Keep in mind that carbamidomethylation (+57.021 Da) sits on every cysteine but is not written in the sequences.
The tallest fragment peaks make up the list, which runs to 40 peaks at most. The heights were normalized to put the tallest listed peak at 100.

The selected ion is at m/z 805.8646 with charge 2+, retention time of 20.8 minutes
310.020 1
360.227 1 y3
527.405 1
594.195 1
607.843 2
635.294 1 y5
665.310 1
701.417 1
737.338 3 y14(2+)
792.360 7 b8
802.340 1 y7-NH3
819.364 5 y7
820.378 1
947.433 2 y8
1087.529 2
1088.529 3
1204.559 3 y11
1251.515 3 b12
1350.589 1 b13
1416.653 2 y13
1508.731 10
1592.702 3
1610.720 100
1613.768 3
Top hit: HGPDSGLQPSCDVNK [99%]
Mods: only the fixed ones
Molecular formula: C65H103N21O25S
Calculated monoisotopic mass: 1609.7155 Da
Mass error: -0.5 ppm
Intensity explained: 19%
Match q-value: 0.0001
From protein: Bifunctional 3'-5' exonuclease/ATP-dependent helicase WRN (WRN, Q14191)
Neutral mass: 1609.715 Da
Residues the ladder does not order: P3-D4, S5-L7, P9-S10, C11-D12, N14-K15

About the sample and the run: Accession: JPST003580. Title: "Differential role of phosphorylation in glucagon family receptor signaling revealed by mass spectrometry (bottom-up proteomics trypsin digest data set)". Sampled organism(s): Homo sapiens. Experimental condition: strain: FreeStyle 293-F; material: cells; treatment: biotinylated GCGR agonist; dose: 1 µM; time: 10 min. Proteolysis: trypsin.